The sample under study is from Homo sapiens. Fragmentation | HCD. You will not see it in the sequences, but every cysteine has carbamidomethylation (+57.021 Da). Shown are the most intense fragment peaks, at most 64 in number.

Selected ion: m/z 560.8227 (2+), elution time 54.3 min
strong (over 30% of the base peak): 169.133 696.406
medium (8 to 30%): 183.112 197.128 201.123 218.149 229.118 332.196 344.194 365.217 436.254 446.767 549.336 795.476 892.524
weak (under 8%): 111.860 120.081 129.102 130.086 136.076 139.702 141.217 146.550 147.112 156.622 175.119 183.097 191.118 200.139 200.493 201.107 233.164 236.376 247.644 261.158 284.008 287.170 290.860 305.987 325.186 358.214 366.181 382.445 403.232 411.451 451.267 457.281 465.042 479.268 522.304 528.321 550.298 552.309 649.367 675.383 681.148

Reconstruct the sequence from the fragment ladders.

The uncharged mass of the precursor at m/z 560.8227 (2+) is 1119.631 Da.

The y ions, taken from the C-terminus, build up from water plus a proton (19.018):
y1 147.112: +128.094 = K
y2 218.149: +71.037 = A
y3 365.217: +147.068 = F
y4 436.254: +71.037 = A
y5 549.336: +113.082 = L/I
y6 696.406: +147.070 = F
y7 795.476: +99.070 = V
y8 892.524: +97.048 = P
End of the y ladder to MH+: 228.11 = a gap that may be D + L/I, or E + V (this step gives no order)

These singly charged ions give only part of the sequence: <228.11>PVFLAFAK. Mass does not tell L from I, so L stands for either.

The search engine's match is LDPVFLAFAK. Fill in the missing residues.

The gap of 228.11 is LD, calculated 228.111.
Total: 1119.633 Da calculated, 1119.631 Da from the precursor.

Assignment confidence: near certain, 99%
Identified fragments:
  147.112 y1+
  218.149 y2+
  365.217 y3+
  436.254 y4+
  549.336 y5+
  696.406 y6+
  795.476 y7+
  892.524 y8+
  446.767 y8++
  229.118 b2+
  129.102 y1-H2O+
  130.086 y1-NH3+
  200.139 y2-H2O+
  201.123 a2+
  552.309 p-NH3++
  169.133 int. PV-CO
  197.128 int. PV
  233.164 int. FL-CO
  261.158 int. FL
  332.196 int. FLA
  344.194 int. PVF
  403.232 int. LAFA
  457.281 int. PVFL
  675.383 int. PVFLAF
  120.081 imm(F)